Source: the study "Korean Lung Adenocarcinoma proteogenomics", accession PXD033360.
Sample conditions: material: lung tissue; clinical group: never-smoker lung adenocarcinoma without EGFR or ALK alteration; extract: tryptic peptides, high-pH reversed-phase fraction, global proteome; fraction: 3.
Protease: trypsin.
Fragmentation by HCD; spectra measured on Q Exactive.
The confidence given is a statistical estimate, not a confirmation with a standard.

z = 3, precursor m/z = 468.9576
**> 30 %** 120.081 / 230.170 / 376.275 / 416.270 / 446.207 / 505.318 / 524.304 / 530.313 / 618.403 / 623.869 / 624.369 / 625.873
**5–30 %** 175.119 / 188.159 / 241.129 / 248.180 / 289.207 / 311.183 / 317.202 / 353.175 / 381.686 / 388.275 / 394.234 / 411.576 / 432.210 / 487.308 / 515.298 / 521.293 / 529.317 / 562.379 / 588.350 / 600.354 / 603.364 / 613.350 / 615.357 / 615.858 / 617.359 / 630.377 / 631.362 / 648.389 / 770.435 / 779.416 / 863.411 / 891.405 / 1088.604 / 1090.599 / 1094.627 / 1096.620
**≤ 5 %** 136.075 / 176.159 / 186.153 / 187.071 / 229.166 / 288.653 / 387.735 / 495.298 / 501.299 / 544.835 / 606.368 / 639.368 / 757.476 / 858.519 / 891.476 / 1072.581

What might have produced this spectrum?
[TMT6plex]-SVNTRLEK[TMT6plex]
Reliability: confident, 99%
Lower-ranked matches: nothing close

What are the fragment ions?
- whole tag, 230.170
- a1, 289.207
- b1, 317.202
- y1, 376.275
- a2, 388.275
- b5++, 394.234
- b2, 416.270
- y2-H2O, 487.308
- y6++, 495.298
- y2, 505.318
- b7++, 515.298
- b3, 530.313
- y7++, 544.835
- a4, 603.364
- b4-H2O, 613.350
- y3, 618.403
- b4, 631.362
- y4-NH3, 757.476
- b5-NH3, 770.435
- y5-NH3, 858.519

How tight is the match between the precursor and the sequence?
Against the calculated m/z of 468.9573, the error is +0.5 ppm.

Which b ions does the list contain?
b1, b2, b3, b4, b5 and b7.